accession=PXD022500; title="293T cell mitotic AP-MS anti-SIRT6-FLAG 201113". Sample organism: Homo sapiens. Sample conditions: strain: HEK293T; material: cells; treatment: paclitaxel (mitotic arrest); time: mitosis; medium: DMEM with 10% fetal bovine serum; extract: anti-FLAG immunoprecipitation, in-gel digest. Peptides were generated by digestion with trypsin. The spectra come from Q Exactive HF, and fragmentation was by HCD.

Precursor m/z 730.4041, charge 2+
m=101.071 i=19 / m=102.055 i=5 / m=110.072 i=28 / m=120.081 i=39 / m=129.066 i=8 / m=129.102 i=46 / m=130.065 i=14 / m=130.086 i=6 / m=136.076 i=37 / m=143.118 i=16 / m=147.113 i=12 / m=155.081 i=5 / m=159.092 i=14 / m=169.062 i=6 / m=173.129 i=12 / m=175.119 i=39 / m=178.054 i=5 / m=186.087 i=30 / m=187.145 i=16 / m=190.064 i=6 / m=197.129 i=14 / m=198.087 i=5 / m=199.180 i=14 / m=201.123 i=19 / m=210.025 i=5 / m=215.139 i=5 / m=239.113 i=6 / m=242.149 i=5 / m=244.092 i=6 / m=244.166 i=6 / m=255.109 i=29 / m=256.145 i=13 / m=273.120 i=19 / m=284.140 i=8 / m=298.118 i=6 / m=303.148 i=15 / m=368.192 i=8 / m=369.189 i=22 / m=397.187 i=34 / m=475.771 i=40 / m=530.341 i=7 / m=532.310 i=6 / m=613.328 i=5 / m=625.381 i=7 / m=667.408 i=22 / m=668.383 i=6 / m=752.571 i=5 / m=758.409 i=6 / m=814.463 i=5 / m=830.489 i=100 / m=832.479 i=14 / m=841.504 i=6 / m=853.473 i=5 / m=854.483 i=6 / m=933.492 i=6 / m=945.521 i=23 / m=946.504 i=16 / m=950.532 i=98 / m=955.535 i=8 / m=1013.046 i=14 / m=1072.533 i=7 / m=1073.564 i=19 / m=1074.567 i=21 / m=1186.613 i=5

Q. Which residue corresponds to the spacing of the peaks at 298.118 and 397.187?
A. The two peaks differ by 99.069; this matches valine (V), residue mass 99.068.

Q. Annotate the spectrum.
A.
175.119: y(1) +R
530.341: y(4) +LNK
667.408: y(5) +H
853.473: y(6) +W
950.532: y(7) +P
475.771: y(7)++
532.310: y(8)++ +I
298.118: b(2) +[Gln->pyro-Glu]-QW
397.187: b(3) +V
369.189: a(3)
101.071: immonium Q
110.072: immonium H
159.092: immonium W

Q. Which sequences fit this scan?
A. [Gln->pyro-Glu]-QWVIPWHLNKR (prob. 0.99)